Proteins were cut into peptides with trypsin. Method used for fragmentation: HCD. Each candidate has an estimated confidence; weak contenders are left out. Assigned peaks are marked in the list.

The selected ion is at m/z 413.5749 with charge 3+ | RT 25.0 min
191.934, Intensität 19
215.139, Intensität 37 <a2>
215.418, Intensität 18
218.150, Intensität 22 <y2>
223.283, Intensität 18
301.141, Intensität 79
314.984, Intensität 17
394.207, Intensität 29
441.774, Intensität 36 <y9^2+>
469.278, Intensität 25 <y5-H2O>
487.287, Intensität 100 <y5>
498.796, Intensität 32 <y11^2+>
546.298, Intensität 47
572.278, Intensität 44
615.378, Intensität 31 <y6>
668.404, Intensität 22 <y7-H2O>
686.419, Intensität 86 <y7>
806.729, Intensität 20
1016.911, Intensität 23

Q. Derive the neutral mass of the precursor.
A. 1237.703 Da, found by subtracting 1.00728 from the m/z and multiplying the difference by 3.

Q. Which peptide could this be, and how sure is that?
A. IEGGPVAKPATAK
Probability: 99%
Next best: none in contention

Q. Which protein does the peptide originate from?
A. Uncharacterized protein (CT0291, Q8KFN1), residues 81 to 93.

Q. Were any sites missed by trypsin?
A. None were missed.

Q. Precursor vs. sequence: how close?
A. The computed m/z is 413.5750; the error is therefore -0.1 ppm.

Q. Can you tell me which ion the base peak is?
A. It is y5 at m/z 487.287: the last 5 residues (PATAK), charge 1+.